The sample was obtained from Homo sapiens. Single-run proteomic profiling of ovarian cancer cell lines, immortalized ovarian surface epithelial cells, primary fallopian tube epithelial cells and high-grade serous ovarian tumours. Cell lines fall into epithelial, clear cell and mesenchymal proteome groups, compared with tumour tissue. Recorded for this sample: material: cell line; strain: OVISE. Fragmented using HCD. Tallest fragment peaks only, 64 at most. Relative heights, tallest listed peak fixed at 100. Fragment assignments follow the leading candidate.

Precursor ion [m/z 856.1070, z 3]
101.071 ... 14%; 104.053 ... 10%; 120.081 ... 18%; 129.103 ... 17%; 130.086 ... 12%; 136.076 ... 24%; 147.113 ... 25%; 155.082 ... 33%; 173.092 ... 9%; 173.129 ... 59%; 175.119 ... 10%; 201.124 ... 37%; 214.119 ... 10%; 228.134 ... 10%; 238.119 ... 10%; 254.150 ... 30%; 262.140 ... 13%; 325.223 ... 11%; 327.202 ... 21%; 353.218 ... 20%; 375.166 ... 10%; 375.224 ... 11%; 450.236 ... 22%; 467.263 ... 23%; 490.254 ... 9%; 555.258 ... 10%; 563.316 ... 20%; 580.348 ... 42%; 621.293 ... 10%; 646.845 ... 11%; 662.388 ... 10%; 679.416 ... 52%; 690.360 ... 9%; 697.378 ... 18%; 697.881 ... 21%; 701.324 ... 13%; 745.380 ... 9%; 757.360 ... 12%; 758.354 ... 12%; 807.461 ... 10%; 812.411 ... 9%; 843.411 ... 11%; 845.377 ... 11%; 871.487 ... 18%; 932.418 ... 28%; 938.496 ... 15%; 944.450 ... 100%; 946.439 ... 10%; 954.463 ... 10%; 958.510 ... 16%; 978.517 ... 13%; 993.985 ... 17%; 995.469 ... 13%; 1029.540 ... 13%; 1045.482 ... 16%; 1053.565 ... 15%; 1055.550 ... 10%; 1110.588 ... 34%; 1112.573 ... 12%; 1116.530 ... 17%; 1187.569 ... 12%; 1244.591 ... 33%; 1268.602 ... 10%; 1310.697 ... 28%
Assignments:
y1 +K	147.113
y2 +D	262.140
y3 +I	375.224
y4 +D	490.254
y5 +M	621.293
y6 +H	758.354
y7 +S	845.377
y8 +S	932.418
y9 +I	1045.482
y10 +A	1116.530
y11 +A	1187.569
y12 +G	1244.591
y15++ +PTA	757.360
y19++	944.450
y20++ +V	993.985
b2 +PG	155.082
b3 +V	254.150
b4 +V	353.218
b5 +N	467.263
b6 +I	580.348
b7 +V	679.416
b11	1053.565
y1-H2O	129.103
y1-NH3	130.086
b5-NH3	450.236
b6-NH3	563.316
b7-NH3	662.388
a4	325.223
int. TA	173.092
int. IS-CO	173.129
int. IS	201.124
int. VN	214.119
int. NI	228.134
int. VNI	327.202
int. PGYG	375.166
imm(M)	104.053
imm(Y)	136.076
Sequence: PGVVNIVPGYGPTAGAAISSHMDIDK [99%]
Mods: none
Formula: C113H180N30O36S
Precursor error: +3.7 ppm
Intensity explained: 69%
Cleavages seen: 19 of 25
Protein: Aldehyde dehydrogenase 1A1 (ALDH1A1, P00352)
Protein positions: 216-241
Protein's organism: Homo sapiens
Order not shown by the fragments: P1-G2, P8-G11, P12-A14